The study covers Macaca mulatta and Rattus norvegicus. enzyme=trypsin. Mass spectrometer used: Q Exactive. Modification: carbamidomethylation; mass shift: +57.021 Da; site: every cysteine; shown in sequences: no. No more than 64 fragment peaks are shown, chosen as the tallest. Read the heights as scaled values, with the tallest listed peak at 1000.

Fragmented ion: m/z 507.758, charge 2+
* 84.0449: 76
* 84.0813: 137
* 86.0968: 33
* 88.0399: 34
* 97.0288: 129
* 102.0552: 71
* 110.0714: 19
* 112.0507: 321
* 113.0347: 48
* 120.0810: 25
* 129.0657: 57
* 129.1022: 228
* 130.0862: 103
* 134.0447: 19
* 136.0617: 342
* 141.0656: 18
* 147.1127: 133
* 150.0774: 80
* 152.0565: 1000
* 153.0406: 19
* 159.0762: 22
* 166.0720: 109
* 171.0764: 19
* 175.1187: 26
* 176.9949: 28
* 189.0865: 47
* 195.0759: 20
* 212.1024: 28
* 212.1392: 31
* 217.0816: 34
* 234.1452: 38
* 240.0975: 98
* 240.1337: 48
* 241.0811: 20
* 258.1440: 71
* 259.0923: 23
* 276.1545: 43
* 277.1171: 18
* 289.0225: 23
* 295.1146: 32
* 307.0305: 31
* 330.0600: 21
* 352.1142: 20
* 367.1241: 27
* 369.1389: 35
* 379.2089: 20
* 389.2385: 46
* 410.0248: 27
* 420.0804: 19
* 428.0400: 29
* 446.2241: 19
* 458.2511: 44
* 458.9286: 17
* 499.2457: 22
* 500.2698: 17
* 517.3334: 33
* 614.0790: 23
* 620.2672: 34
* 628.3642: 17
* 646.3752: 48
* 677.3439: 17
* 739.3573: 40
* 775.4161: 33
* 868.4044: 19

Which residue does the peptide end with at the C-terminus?
Lysine [K].

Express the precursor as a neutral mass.
Take the m/z, subtract 1.00728, multiply what remains by 2, and you get 1013.501 Da.

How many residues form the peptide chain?
It contains 8 residues.

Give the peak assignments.
y(1) +K at 147.1127 | y(2) +E at 276.1545 | y(3) +I at 389.2385 | y(4) +K at 517.3334 | y(5) +E at 646.3752 | y(6) +E at 775.4161 | b(2) +[-17.0265]-QQ at 240.0975 | b(3) +E at 369.1389 | b(6) +EKI at 739.3573 | b(7) +E at 868.4044 | y(1)-H2O at 129.1022 | y(1)-NH3 at 130.0862 | y(2)-H2O at 258.1440 | y(5)-H2O at 628.3642 | y(6)-H2O++ at 379.2089 | b(3)-NH3 at 352.1142 | a(1) at 84.0449 | a(2) at 212.1024 | prec-NH3++ at 499.2457 | internal EEKI at 500.2698 | immonium K-NH3 at 84.0813 | immonium L/I at 86.0968 | immonium E at 102.0552

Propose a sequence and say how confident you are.
[-17.0265]-QQEEKIEK
Chance of being right: 99%
Other contenders: none close

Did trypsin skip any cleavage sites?
Yes, 1: after K5.

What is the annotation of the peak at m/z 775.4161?
That's y(6) at m/z 775.4161, in other words the last 6 residues (EEKIEK), charge 1+.